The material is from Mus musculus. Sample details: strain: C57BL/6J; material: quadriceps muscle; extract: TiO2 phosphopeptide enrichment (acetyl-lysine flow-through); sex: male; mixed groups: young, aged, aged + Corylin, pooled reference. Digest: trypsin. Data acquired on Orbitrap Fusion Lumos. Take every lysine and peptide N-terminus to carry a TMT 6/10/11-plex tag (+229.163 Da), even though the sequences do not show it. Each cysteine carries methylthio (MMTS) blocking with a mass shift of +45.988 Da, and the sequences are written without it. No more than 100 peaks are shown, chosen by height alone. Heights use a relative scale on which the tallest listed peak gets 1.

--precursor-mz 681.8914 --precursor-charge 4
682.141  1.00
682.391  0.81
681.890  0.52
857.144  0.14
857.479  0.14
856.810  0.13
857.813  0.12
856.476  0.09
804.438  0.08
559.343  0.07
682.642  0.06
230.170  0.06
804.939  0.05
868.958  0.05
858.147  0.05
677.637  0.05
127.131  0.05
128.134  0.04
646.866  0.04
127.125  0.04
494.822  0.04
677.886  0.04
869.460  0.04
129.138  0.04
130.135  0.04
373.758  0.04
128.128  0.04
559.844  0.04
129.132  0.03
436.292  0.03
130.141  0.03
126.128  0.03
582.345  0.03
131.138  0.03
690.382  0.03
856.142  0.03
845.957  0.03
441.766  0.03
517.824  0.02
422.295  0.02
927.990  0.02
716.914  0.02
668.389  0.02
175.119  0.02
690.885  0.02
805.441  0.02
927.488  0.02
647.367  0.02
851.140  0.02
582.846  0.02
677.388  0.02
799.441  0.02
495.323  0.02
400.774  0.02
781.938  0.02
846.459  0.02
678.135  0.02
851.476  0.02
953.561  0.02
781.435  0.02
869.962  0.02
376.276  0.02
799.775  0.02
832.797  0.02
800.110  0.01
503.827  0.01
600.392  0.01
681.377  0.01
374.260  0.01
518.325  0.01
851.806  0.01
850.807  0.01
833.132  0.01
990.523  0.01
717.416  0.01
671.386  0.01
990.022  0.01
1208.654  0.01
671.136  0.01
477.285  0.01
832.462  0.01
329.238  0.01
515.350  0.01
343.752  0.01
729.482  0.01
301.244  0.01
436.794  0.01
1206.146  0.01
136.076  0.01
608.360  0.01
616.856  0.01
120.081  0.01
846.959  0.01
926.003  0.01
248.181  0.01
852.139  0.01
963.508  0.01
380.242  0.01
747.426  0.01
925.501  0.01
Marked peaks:
682.141  parent++++ M+1
682.391  parent++++ M+2
681.890  parent++++
804.438  b10++
559.343  y7++
682.642  parent++++ M+3
230.170  cleaved tag
804.939  b10++ M+1
868.958  b11++
677.637  parent-NH3++++
127.131  reporter ion
128.134  reporter ion
646.866  b7++
127.125  reporter ion
494.822  y6++
677.886  parent-NH3++++ M+1
869.460  b11++ M+1
129.138  reporter ion
130.135  reporter ion
373.758  y4++
128.128  reporter ion
559.844  y7++ M+1
129.132  reporter ion
436.292  b4++
130.141  reporter ion
126.128  reporter ion
582.345  b6++
131.138  reporter ion
690.382  b8++
845.957  y12++
517.824  b5++
927.990  y13++ M+1
716.914  y10++
175.119  y1
690.885  b8++ M+1
805.441  b10++ M+2
927.488  y13++
647.367  b7++ M+1
851.140  b16+++ M+1
582.846  b6++ M+1
677.388  parent-H2O++++
799.441  y16+++
495.323  y6++ M+1
400.774  b3++
781.938  y11++ M+1
846.459  y12++ M+1
678.135  parent-NH3++++ M+2
851.476  b16+++ M+2
781.435  y11++
869.962  b11++ M+2
799.775  y16+++ M+1
800.110  y16+++ M+2
374.260  y4++ M+1
518.325  b5++ M+1
851.806  b16+++ M+3
850.807  b16+++
990.523  b13++ M+1
717.416  y10++ M+1
990.022  b13++
329.238  b1
515.350  y2-NH3
343.752  b2++
729.482  y4-NH3
301.244  a1
436.794  b4++ M+1
136.076  immonium Y
616.856  y8++
846.959  y12++ M+2
926.003  b12++ M+1
925.501  b12++
Candidate peptides:
1. VKNAYEESLDQ(deam)LETLKR, confident
Molecular formula: C112[13C]12H205N26[15N]3O38
Monoisotopic mass: 2723.5314 Da
Error: +1.9 ppm
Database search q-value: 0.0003
Organism: Mus musculus
Precursor neutral mass: 2723.536 Da
Residues the ladder does not order: T14-K16